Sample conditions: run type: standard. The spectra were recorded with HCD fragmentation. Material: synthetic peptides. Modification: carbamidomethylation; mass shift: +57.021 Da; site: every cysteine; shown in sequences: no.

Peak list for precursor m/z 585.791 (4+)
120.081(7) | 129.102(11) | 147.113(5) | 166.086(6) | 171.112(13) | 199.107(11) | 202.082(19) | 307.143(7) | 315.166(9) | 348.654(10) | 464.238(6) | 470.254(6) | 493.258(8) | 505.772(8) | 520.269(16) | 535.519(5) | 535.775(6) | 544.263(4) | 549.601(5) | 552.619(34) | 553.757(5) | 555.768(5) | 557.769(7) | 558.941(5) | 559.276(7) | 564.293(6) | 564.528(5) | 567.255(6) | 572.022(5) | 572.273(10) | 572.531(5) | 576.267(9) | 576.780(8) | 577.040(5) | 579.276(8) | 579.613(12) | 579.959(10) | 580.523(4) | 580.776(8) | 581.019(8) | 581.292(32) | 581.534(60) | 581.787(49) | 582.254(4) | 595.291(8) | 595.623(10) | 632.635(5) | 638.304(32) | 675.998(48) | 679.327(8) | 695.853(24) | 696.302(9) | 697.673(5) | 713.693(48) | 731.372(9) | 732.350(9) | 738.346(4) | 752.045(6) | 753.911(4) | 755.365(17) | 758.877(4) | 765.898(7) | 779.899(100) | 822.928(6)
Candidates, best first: {"SNLIEHERIHTGEKPYECK": "99%"}
Modified residues: only the fixed ones
Formula: C100H158N30O33S
Monoisotopic mass: 2339.1328 Da
Share of listed intensity explained: 45%
Bond coverage: 9 of 18
Marked peaks:
ion	m/z
y1-H2O	129.102
y1	147.113
b2	202.082
y2	307.143
b3	315.166
y5²⁺	348.654
y17⁴⁺	535.519
y17⁴⁺+i	535.775
y13³⁺	549.601
prec-H2O⁴⁺	581.292
prec-NH3⁴⁺	581.534
prec-NH3⁴⁺+i	581.787
y14³⁺	595.291
y14³⁺+i	595.623
y15³⁺	638.304
y16³⁺	675.998
y5	696.302
y17³⁺	713.693
b13²⁺	758.877
b14²⁺	822.928